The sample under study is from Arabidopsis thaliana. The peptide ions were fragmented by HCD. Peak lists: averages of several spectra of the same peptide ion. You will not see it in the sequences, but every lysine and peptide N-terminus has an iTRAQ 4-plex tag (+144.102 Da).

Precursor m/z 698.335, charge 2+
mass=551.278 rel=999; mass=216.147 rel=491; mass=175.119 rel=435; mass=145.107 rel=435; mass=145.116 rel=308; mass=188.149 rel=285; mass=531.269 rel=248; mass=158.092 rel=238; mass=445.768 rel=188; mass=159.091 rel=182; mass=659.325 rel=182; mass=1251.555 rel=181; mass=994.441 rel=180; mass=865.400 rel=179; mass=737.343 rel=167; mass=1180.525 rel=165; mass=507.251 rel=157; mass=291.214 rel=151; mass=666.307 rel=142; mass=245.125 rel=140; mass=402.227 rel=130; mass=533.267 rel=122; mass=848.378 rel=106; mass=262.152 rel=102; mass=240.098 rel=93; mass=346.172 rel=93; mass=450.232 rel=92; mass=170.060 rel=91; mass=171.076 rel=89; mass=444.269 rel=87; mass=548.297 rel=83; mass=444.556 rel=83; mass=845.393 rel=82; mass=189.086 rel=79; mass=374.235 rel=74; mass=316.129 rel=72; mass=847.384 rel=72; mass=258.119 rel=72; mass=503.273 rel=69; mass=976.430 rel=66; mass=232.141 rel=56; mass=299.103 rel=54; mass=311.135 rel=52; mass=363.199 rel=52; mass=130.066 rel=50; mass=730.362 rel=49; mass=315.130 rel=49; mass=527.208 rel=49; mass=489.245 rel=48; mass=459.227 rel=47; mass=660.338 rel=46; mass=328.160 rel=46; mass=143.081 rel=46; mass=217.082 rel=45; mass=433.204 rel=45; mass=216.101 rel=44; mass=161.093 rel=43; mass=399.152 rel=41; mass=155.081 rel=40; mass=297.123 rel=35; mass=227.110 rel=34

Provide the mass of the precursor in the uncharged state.
The m/z less the proton mass (1.00728), all multiplied by 2, is 1394.655 Da.

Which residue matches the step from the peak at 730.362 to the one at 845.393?
Here the gap is 115.031, a match for aspartate (D) with its residue mass of 115.027.

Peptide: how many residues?
Residues: 11.

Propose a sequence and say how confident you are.
AWEQADTSTSR
Match confidence: 0.99
Alternatives: -

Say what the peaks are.
y1	175.119
y2	262.152
y3	363.199
y4	450.232
y5	551.278
y6	666.307
y7	737.343
y8	865.400
y8 2+	433.204
y9	994.441
y10	1180.525
b1	216.147
b2	402.227
b3	531.269
b4	659.325
b5	730.362
b6	845.393
y1-NH3	158.092
y2-NH3	245.125
y3-NH3	346.172
y5-H2O	533.267
y8-H2O	847.384
y8-NH3	848.378
y9-H2O	976.430
a1	188.149
a2	374.235
a3	503.273
internal TS-CO	161.093
internal TS-H2O	171.076
internal TS	189.086
internal DT	217.082
internal QAD	315.130
internal WE	316.129
immonium W	159.091
tag ion	145.107
b4 13C	660.338